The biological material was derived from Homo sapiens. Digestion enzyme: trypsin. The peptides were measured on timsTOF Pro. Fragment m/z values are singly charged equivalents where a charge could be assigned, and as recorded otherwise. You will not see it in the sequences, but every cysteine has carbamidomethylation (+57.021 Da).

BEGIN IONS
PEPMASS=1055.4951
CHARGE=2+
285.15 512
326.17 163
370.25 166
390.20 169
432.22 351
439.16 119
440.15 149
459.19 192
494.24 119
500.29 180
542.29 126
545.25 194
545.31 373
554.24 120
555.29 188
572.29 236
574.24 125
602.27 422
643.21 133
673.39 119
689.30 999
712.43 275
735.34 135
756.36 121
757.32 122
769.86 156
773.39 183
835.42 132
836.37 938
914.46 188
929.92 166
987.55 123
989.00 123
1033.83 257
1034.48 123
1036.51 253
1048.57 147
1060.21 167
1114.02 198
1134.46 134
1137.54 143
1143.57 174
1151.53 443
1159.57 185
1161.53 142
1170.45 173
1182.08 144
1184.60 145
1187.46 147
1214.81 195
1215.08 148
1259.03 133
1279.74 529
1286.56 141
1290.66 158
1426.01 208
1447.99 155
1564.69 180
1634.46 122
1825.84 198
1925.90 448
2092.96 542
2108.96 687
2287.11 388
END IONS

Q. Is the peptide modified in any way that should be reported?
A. Nope.

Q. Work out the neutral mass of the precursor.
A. 2108.976 Da, i.e. (m/z − 1.00728) × 2.

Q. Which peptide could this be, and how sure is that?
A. GQVLFNNWDSIFSGHGGQF - 99%

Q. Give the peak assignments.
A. y7 at 689.30; y8 at 836.37; b3 at 285.15; y11 at 1151.53; y6 at 602.27; b5 at 545.31; y10 at 1036.51; y16 at 1825.84; y5 at 545.25; b7 at 773.39; b10 at 1161.53; b7-NH3 at 756.36

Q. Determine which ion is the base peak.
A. m/z 689.30 corresponds to y7, i.e. the last 7 residues (SGHGGQF), charge 1+.